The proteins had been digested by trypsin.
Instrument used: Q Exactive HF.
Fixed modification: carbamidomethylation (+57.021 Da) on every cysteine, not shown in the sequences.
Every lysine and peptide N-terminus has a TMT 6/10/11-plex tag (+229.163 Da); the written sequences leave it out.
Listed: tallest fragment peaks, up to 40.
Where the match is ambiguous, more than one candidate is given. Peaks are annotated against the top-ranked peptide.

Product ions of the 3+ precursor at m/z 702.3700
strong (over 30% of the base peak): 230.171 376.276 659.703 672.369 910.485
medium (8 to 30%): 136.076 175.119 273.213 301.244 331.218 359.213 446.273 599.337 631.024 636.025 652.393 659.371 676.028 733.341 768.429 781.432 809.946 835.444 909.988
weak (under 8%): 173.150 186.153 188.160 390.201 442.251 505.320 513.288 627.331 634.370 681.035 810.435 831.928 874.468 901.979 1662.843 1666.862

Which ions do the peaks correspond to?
{"y1 +K": 376.276, "y2 +E": 505.320, "y3 +F": 652.393, "y4 +E": 781.432, "y6++ +KE": 634.370, "b1 +E": 359.213, "b2-CH4SO": 442.251, "b3-CH4SO": 513.288, "b4-CH4SO": 627.331, "a1": 331.218, "prec-CH4SO+++": 681.035, "cleaved tag": 230.171}

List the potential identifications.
{"EM[+15.9949]ANM[+15.9949]KEEFEK": 0.99}

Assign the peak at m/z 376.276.
m/z 376.276 is identified as y1, representing the last residue (K), charge 1+.

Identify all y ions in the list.
y1, y2, y3, y4 and y6.

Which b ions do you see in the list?
b1.